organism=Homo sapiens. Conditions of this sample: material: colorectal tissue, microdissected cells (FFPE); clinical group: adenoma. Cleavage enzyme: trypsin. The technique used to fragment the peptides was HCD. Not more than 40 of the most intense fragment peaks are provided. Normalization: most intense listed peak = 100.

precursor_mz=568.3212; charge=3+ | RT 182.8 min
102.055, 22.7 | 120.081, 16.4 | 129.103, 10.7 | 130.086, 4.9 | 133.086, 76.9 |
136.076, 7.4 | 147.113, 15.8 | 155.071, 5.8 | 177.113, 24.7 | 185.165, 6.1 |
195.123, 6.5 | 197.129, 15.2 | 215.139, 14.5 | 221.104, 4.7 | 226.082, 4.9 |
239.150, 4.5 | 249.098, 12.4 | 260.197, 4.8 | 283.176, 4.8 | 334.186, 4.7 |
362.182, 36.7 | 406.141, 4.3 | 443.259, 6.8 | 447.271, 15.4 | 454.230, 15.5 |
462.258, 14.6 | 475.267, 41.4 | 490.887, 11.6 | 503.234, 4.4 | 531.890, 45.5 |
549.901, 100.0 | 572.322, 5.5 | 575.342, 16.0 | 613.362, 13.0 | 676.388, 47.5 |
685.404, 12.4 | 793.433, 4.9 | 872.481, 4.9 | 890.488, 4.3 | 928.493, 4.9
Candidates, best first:
1) (-17.03)-QHIIPLENVTIDSIK (fairly high, 90%)
Elemental formula: C77H127N19O24 | Calculated monoisotopic mass: 1701.9301 Da | Explained intensity: 44% | Taxon: Homo sapiens | Measured neutral mass: 1701.942 Da
Explained peaks:
676.388 → y6
475.267 → b4
362.182 → b3
102.055 → E immonium
575.342 → y5
147.113 → y1
454.230 → internal PLEN
447.271 → a4
462.258 → y4
249.098 → b2
685.404 → b6
129.103 → y1-H2O
572.322 → b5
928.493 → b8
872.481 → y8-NH3
130.086 → y1-NH3
260.197 → y2
221.104 → a2
334.186 → a3